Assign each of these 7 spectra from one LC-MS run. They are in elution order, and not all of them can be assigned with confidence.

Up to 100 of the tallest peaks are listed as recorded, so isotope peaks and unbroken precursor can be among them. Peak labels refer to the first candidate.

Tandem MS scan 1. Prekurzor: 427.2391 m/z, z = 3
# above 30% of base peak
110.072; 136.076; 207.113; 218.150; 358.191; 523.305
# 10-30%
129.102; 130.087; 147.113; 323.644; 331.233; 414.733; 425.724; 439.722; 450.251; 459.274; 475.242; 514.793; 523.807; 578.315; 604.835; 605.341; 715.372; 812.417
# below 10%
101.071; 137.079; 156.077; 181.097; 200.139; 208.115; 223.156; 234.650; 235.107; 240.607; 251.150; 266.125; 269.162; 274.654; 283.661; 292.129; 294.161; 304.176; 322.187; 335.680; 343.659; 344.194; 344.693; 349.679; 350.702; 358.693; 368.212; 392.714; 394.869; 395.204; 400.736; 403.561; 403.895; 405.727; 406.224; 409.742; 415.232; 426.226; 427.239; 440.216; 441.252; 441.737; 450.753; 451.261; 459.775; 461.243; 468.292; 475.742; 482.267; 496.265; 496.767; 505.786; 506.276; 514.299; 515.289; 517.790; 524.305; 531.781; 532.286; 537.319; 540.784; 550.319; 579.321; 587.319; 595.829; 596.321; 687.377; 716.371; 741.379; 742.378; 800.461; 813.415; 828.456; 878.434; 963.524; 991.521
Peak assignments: 147.11 -> y1+ +K, 218.15 -> y2+ +A, 331.23 -> y3+ +I, 468.29 -> y4+ +H, 234.65 -> y4++, 409.74 -> y7++ +RGH, 459.27 -> y8++ +V, 523.31 -> y9++ +Q, 604.84 -> y10++ +Y, 403.56 -> y10+++, 235.11 -> b2+ +AY, 812.42 -> b7+, 475.24 -> b8++ +H, 531.78 -> b9++ +I, 129.10 -> y1-H2O+, 130.09 -> y1-NH3+, 200.14 -> y2-H2O+, 451.26 -> y4-NH3+, 514.79 -> y9-NH3++, 596.32 -> y10-NH3++, 207.11 -> a2+, 427.24 -> parent+++, 223.16 -> internal HI-CO, 251.15 -> internal HI, 292.13 -> internal YQ, 322.19 -> internal HIA, 101.07 -> immonium Q, 110.07 -> immonium H, 136.08 -> immonium Y, 137.08 -> immonium Y 13C, 208.12 -> a2+ 13C, 403.90 -> y10+++ 13C, 459.78 -> y8++ 13C, 475.74 -> b8++ 13C, 515.29 -> y9-NH3++ 13C, 523.81 -> y9++ 13C, 524.31 -> y9++ 13C2, 532.29 -> b9++ 13C, 605.34 -> y10++ 13C, 813.42 -> b7+ 13C
Proposed sequence: AYQVRGHHIAK (secure)
Error: +0.7 ppm
Bond coverage: 8 of 10

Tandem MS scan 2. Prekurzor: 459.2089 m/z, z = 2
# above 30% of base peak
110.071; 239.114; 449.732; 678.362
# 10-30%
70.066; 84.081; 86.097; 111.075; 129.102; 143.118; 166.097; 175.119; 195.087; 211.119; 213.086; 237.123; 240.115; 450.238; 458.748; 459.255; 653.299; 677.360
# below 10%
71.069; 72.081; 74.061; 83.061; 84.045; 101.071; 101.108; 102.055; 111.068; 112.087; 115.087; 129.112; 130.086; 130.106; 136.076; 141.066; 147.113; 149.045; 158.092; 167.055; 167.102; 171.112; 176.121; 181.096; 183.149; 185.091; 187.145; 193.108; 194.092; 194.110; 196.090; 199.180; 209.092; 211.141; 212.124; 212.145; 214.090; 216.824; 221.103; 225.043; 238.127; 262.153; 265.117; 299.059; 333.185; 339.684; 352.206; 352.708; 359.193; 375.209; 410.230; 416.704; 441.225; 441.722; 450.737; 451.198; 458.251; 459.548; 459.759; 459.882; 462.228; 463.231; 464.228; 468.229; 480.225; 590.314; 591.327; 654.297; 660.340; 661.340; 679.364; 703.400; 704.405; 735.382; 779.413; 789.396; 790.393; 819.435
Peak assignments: 175.12 -> y1+ +R, 653.30 -> y7+, 265.12 -> b2+ +TY, 158.09 -> y1-NH3+, 74.06 -> a1+, 237.12 -> a2+, 112.09 -> immonium R-NH3, 129.11 -> immonium R, 136.08 -> immonium Y, 176.12 -> y1+ 13C, 238.13 -> a2+ 13C, 654.30 -> y7+ 13C
Proposed sequence: TYGGSYGGR (favoured)

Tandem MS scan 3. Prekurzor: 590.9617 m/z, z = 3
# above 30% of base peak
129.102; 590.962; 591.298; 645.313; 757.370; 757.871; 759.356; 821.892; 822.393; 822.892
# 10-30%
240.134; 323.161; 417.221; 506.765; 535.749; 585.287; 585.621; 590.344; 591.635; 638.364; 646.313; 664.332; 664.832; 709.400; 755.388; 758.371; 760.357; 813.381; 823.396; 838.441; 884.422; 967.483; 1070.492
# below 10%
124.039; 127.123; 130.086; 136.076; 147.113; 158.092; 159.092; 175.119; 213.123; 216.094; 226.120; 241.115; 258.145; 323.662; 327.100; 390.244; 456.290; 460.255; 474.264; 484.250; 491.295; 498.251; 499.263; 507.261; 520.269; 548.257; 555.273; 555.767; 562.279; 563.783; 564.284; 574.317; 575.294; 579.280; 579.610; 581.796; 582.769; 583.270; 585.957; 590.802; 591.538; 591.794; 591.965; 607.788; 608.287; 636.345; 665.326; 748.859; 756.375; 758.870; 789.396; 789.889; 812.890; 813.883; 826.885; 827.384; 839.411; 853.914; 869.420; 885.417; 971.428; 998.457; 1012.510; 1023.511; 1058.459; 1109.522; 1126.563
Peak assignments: 175.12 -> y1+ +R, 417.22 -> y3+ +NQ, 548.26 -> y4+ +M, 645.31 -> y5+ +P, 323.16 -> y5++, 759.36 -> y6+ +N, 971.43 -> y8+ +PD, 1058.46 -> y9+ +S, 607.79 -> y10++ +R, 664.33 -> y11++ +L, 757.37 -> y12++ +W, 821.89 -> y13++ +E, 258.15 -> b2+ +KE, 1012.51 -> b8+, 506.77 -> b8++, 1126.56 -> b9+ +N, 563.78 -> b9++, 158.09 -> y1-NH3+, 748.86 -> y12-NH3++, 812.89 -> y13-H2O++, 813.38 -> y13-NH3++, 240.13 -> b2-H2O+, 241.12 -> b2-NH3+, 498.25 -> b8-NH3++, 555.27 -> b9-NH3++, 585.29 -> parent-NH3+++, 590.96 -> parent+++, 159.09 -> immonium W, 323.66 -> y5++ 13C, 507.26 -> b8++ 13C, 564.28 -> b9++ 13C, 585.62 -> parent-NH3+++ 13C, 585.96 -> parent-NH3+++ 13C2, 591.30 -> parent+++ 13C, 591.64 -> parent+++ 13C2, 591.97 -> parent+++ 13C3, 608.29 -> y10++ 13C, 646.31 -> y5+ 13C, 664.83 -> y11++ 13C, 757.87 -> y12++ 13C, 758.37 -> y12++ 13C2, 758.87 -> y12++ 13C3, 760.36 -> y6+ 13C, 813.88 -> y13-NH3++ 13C, 822.39 -> y13++ 13C, 822.89 -> y13++ 13C2, 823.40 -> y13++ 13C3
Proposed sequence: KEWLRSPDNPMNQR (secure)
Error: +0.1 ppm
Bond coverage: 11 of 13
Protein: Coiled-coil domain-containing protein 124 (Ccdc124, Q9D8X2)
Residues: 196-209

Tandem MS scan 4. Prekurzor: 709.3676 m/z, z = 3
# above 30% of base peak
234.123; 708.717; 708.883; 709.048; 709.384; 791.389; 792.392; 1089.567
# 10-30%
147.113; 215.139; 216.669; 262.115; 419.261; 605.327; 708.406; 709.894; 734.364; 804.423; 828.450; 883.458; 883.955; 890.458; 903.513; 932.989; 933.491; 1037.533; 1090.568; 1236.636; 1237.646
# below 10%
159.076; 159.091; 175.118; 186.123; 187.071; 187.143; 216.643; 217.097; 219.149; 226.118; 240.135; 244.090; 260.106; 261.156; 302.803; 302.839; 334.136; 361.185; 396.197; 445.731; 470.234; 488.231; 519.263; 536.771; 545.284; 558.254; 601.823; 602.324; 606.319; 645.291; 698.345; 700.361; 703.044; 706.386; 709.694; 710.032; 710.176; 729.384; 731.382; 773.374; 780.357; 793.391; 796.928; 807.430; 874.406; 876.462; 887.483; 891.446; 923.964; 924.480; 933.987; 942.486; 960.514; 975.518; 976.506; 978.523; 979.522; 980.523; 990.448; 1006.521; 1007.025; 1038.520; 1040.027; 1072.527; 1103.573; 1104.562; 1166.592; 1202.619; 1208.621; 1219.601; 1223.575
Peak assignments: 147.11 -> y1+ +K, 419.26 -> y4+ +GKS, 605.33 -> y6+ +GE, 734.36 -> y7+ +E, 791.39 -> y8+ +G, 396.20 -> y8++, 890.46 -> y9+ +V, 445.73 -> y9++, 1037.53 -> y10+ +F, 519.26 -> y10++, 1166.59 -> y11+ +E, 1223.58 -> y12+ +G, 883.46 -> y17++, 932.99 -> y18++ +V, 1006.52 -> y19++ +F, 262.12 -> b2+ +NF, 361.19 -> b3+ +V, 804.42 -> b7+, 903.51 -> b8+ +V, 960.51 -> b9+ +G, 1089.57 -> b10+ +E, 545.28 -> b10++, 1236.64 -> b11+ +F, 773.37 -> y8-H2O+, 924.48 -> y18-NH3++, 1072.53 -> b10-NH3+, 536.77 -> b10-NH3++, 1219.60 -> b11-NH3+, 874.41 -> b17-NH3++, 234.12 -> a2+, 159.08 -> internal GE-CO, 186.12 -> internal GK, 187.07 -> internal GE, 244.09 -> internal GEG, 334.14 -> internal GEF, 792.39 -> y8+ 13C, 793.39 -> y8+ 13C2, 883.96 -> y17++ 13C, 933.49 -> y18++ 13C, 933.99 -> y18++ 13C2, 1007.03 -> y19++ 13C, 1090.57 -> b10+ 13C, 1237.65 -> b11+ 13C
Proposed sequence: NFVTRVSVGEFVGEGEGKSK (secure)
Error: +0.3 ppm
Bond coverage: 13 of 19
Protein: Double-stranded RNA-binding protein Staufen homolog 1 (Stau1, Q9Z108)
Residues: 127-146

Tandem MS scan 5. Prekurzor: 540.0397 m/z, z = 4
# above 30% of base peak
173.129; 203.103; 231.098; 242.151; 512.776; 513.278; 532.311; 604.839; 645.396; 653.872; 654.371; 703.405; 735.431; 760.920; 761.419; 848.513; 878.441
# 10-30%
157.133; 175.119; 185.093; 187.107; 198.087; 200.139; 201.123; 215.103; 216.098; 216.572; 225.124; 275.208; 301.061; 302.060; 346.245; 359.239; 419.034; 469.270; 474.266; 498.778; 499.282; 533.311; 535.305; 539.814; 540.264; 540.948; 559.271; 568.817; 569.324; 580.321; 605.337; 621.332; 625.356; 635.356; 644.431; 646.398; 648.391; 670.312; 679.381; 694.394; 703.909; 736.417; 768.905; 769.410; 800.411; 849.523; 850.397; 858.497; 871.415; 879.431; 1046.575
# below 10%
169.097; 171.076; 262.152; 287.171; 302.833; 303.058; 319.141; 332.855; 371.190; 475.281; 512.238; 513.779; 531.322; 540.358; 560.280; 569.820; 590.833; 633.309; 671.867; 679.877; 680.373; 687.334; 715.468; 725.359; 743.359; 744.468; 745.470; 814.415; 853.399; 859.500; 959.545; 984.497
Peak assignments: 175.12 -> y1+ +R, 359.24 -> y3+ +LA, 474.27 -> y4+ +D, 621.33 -> y5+ +F, 850.40 -> y7+ +ND, 512.78 -> b9++, 569.32 -> b10++ +L, 604.84 -> b11++ +A, 768.91 -> b14++ +VND, 513.28 -> b9++ 13C, 513.78 -> b9++ 13C2, 605.34 -> b11++ 13C, 769.41 -> b14++ 13C
Proposed sequence: GLFRRGEAHLAVNDFDLAR (probable)
Error: +2.7 ppm
Bond coverage: 8 of 18
Protein: Peptidyl-prolyl cis-trans isomerase FKBP4 (Fkbp4, P30416)
Residues: 355-373

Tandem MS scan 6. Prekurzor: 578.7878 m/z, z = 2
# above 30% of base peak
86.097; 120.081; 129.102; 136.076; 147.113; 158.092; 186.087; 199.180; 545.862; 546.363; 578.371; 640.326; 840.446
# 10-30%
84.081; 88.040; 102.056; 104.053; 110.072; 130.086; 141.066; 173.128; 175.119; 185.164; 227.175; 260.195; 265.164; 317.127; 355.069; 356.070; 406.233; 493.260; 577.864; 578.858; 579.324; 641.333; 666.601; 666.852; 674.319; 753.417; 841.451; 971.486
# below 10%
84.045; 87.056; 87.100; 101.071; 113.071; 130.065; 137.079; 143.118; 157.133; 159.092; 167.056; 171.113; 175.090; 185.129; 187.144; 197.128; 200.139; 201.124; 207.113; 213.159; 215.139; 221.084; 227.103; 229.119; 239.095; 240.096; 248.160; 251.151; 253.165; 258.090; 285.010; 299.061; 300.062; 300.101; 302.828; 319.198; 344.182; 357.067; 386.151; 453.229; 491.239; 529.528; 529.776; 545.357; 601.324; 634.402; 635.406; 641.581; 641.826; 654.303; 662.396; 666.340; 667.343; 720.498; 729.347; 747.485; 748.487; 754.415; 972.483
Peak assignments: 147.11 -> y1+ +K, 248.16 -> y2+ +T, 319.20 -> y3+ +A, 406.23 -> y4+ +S, 493.26 -> y5+ +S, 640.33 -> y6+ +F, 753.42 -> y7+ +I, 840.45 -> y8+ +S, 971.49 -> y9+ +M, 186.09 -> b2+ +NA, 317.13 -> b3+ +M, 129.10 -> y1-H2O+, 130.09 -> y1-NH3+, 300.10 -> b3-NH3+, 386.15 -> b4-H2O+, 87.06 -> a1+, 158.09 -> a2+, 173.13 -> internal SI-CO, 201.12 -> internal SI, 84.08 -> immonium K-NH3, 86.10 -> immonium L/I, 104.05 -> immonium M, 120.08 -> immonium F, 87.10 -> immonium L/I 13C, 641.33 -> y6+ 13C, 754.42 -> y7+ 13C, 841.45 -> y8+ 13C, 972.48 -> y9+ 13C
Proposed sequence: NAMSIFSSATK (secure)
Error: +1.4 ppm
Bond coverage: 9 of 10
Protein: Mediator of RNA polymerase II transcription subunit 13-like (Med13l, Q6JPI3)
Residues: 765-775

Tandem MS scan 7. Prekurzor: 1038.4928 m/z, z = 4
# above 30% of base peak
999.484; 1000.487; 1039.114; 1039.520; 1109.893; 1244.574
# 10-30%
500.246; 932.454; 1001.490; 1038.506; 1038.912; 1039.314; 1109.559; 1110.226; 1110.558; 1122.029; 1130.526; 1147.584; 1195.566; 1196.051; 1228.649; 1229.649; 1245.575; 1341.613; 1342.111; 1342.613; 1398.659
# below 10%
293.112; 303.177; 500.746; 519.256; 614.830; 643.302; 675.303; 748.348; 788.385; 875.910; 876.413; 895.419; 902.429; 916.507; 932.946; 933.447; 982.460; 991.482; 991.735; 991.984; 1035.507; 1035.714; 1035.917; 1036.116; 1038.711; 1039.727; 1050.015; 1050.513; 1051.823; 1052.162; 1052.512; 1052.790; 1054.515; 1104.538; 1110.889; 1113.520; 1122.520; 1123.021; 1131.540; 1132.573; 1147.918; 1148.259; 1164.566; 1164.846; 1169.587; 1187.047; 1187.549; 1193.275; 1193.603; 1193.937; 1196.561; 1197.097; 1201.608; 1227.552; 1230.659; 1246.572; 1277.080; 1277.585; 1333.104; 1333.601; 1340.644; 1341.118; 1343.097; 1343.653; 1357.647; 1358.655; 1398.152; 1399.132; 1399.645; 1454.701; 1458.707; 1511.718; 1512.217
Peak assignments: 303.18 -> y2+ +QR, 675.30 -> y5+ +NEE, 788.39 -> y6+ +L, 902.43 -> y7+ +N, 999.48 -> y8+ +P, 500.25 -> y8++, 1130.53 -> y9+ +M, 1244.57 -> y10+ +N, 1357.65 -> y11+ +L, 643.30 -> b6+, 1054.52 -> b10+, 1341.12 -> b23++, 982.46 -> y8-NH3+, 1227.55 -> y10-NH3+, 519.26 -> internal FNKE, 500.75 -> y8++ 13C, 1000.49 -> y8+ 13C, 1001.49 -> y8+ 13C2, 1245.58 -> y10+ 13C, 1246.57 -> y10+ 13C2, 1358.66 -> y11+ 13C
Proposed sequence: LNESQAPKADNNFNKEQQNAFYEILNMPNLNEEQR (probable)
Error: -0.7 ppm
Bond coverage: 11 of 34
Protein: Immunoglobulin G-binding protein A (spa, P38507)
Residues: 146-180

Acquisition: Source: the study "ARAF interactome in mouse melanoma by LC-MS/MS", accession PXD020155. The sample was taken from Mus musculus. Experimental condition: strain: NRAS-mutated mouse melanoma cells; material: cultured melanoma cells; medium: HAM F-12 with 10% fetal bovine serum; extract: anti-ARAF immunoprecipitation, on-bead tryptic digest. Digestion of the proteins employed trypsin. Fragmentation was carried out by HCD, with Q Exactive HF-X as the instrument.